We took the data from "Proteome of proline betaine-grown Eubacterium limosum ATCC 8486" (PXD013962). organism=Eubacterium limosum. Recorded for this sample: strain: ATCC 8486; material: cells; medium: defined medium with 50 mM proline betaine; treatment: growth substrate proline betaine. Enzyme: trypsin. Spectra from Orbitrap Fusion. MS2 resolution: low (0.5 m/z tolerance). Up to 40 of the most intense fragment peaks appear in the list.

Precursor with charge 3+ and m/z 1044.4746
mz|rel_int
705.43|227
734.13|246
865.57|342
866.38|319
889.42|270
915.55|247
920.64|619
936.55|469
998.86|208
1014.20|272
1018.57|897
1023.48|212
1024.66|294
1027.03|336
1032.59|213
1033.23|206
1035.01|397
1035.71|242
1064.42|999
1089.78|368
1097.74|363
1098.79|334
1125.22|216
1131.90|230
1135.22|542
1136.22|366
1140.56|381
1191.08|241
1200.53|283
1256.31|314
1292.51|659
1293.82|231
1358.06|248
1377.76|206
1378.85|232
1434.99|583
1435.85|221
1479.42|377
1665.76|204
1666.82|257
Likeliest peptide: DFGMVALETVDNPYLGGDTSLAC(cam)SAETAAR (0.90)
Precursor mass error: -6.5 ppm
Residues the ladder does not order: D1-A6, L7-E8, T9-V10, D11-N12, P13-L15, G16-T19, S20-L21, S24-E26, T27-A29
Labelled peaks: b12 = 1292.51, y18²⁺ = 920.64, y28²⁺ or b28-H2O²⁺ = 1434.99, y22²⁺ = 1135.22, y9 = 936.55, y20²⁺ = 1035.01, b29²⁺ = 1479.42, b21-H2O²⁺ = 1089.78, y8 = 865.57, y24²⁺ = 1256.31, b15 iso1 = 1666.82, b26²⁺ = 1358.06, y15²⁺ = 734.13, y7 = 705.43, b22-H2O²⁺ = 1125.22, y10-NH3 = 1032.59, b19²⁺ = 998.86, b20-H2O²⁺ = 1033.23, b15 = 1665.76